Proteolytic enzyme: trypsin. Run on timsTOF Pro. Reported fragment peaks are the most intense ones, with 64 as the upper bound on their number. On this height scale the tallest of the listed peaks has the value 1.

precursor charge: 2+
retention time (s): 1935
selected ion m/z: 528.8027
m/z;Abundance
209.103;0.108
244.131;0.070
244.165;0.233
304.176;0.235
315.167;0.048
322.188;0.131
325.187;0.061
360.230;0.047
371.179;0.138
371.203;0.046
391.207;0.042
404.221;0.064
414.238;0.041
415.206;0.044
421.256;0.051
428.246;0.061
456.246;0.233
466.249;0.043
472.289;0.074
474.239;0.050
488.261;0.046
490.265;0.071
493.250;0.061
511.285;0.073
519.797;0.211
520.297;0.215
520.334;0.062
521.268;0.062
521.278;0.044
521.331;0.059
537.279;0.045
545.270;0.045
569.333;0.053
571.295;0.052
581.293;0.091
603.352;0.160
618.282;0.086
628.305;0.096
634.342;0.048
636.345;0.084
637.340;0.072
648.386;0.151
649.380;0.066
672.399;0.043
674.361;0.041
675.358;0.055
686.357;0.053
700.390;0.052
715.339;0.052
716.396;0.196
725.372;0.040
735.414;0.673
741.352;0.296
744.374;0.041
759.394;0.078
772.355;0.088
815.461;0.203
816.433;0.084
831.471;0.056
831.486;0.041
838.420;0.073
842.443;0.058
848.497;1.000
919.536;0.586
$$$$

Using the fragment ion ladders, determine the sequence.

A precursor at m/z 528.8027 with charge 2+ means a neutral mass of 1055.591 Da.

y series, C-terminal end first, starting from the mass of water plus a proton (19.018):
y(n) 421.256: +402.238 = residues left unassigned
y(n) 648.386: +227.130 = a gap consistent with A + R, or L/I + N, or Q + V
y(n) 848.497: +200.111 = a gap consistent with L/I + S, or T + V
y(n) 919.536: +71.039 = A
MH+ - last y ion: 137.06 = H

b ions in order from the N-terminus, measured from a proton (1.007):
b2 209.103: +208.096 = a gap consistent with A + H
b3 322.188: +113.085 = L/I
b5 537.279: +215.091 = a gap consistent with N + T, or Q + S
b6 636.345: +99.066 = V
b7 735.414: +99.069 = V
Subtracting water and the last b ion from MH+: 303.17 = a gap consistent with F + R

Given the precursor mass, the b ion at 322.188 and the y ion at 648.386 break bonds that are 87.03 apart: S
Given the precursor mass, the b ion at 537.279 and the y ion at 648.386 break bonds that are 128.06 apart: Q

So far the sequence reads HALSQVV[303.17], with masses in place of the unread parts. Mass does not tell L from I, so L stands for either.

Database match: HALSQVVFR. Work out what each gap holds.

303.17 = FR (calculated 303.170)
The peptide's calculated mass is 1055.588 Da.

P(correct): 0.99
Marked peaks: 209.103 -> b2, 304.176 -> b3-H2O, 315.167 -> internal-SQV, 322.188 -> b3, 391.207 -> b4-H2O, 414.238 -> internal-SQVV, 421.256 -> y3, 519.797 -> parent-H2O(2+), 520.297 -> parent-H2O(2+) iso1, 537.279 -> b5, 636.345 -> b6, 648.386 -> y5, 735.414 -> b7, 831.471 -> y7-NH3, 848.497 -> y7, 919.536 -> y8